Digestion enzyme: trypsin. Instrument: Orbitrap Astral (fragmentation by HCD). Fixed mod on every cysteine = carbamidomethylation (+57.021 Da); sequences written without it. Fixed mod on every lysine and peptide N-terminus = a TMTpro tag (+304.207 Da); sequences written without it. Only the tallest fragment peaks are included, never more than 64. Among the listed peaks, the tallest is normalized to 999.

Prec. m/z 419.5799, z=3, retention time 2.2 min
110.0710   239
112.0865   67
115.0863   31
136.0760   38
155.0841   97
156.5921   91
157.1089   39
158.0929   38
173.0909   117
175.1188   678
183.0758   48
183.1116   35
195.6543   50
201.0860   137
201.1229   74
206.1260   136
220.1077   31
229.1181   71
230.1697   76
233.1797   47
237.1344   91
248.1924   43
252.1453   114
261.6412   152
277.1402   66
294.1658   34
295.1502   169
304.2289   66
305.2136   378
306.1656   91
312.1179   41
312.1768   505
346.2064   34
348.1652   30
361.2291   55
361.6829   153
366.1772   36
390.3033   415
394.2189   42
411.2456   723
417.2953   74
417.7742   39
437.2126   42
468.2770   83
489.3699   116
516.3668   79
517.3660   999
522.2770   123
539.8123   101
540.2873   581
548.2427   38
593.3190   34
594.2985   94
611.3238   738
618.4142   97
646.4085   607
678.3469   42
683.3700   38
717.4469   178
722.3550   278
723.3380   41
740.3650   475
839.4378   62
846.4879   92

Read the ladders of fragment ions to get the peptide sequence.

In neutral form, the 3+ precursor at m/z 419.5799 has a mass of 1255.718 Da.

The y-ion series, read from the C-terminus, with a start of 19.018 (water plus a proton):
y1 175.1188: +156.1010 = R
y2 312.1768: +137.0580 = H
y3 411.2456: +99.0688 = V
y4 540.2873: +129.0417 = E
y5 611.3238: +71.0365 = A
y6 740.3650: +129.0412 = E
y7 839.4378: +99.0728 = V
Last y ion to whole peptide (MH+): 417.29 = L/I with the terminal +304.21

The b-ion series, read from the N-terminus, with a start of 1.007 (one proton):
b2 517.3660: +516.3587 = a gap that may be L/I + V, after taking off the terminal +304.21 (this step gives no order)
b3 646.4085: +129.0425 = E
b4 717.4469: +71.0384 = A
b5 846.4879: +129.0410 = E
The last b ion falls 392.23 short of MH+ minus water, which corresponds to a gap, not read here

The assignment is LVEAEVHR, and calculation gives its mass as 1255.721 Da. Caveat: nothing in these steps tells L from I.

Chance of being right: 99%
Fragment ions: 110.0710 [imm. H], 112.0865 [imm. R-NH3], 156.5921 [y2²⁺], 157.1089 [y1-H2O], 158.0929 [y1-NH3], 173.0909 [internal EA-CO], 175.1188 [y1], 183.0758 [internal EA-H2O], 201.0860 [internal EA], 201.1229 [internal VE-CO], 206.1260 [y3²⁺], 229.1181 [internal VE], 237.1344 [internal VH], 261.6412 [y4-H2O²⁺], 294.1658 [y2-H2O], 295.1502 [y2-NH3], 305.2136 [intact tag], 306.1656 [y5²⁺], 312.1768 [y2], 348.1652 [internal EVH-H2O], 361.6829 [y6-H2O²⁺], 366.1772 [internal EVH], 390.3033 [a1], 394.2189 [y3-NH3], 411.2456 [y3], 437.2126 [internal AEVH], 489.3699 [a2], 517.3660 [b2], 522.2770 [y4-H2O], 540.2873 [y4], 593.3190 [y5-H2O], 594.2985 [y5-NH3], 611.3238 [y5], 618.4142 [a3], 646.4085 [b3], 717.4469 [b4], 722.3550 [y6-H2O], 723.3380 [y6-NH3], 740.3650 [y6], 839.4378 [y7], 846.4879 [b5]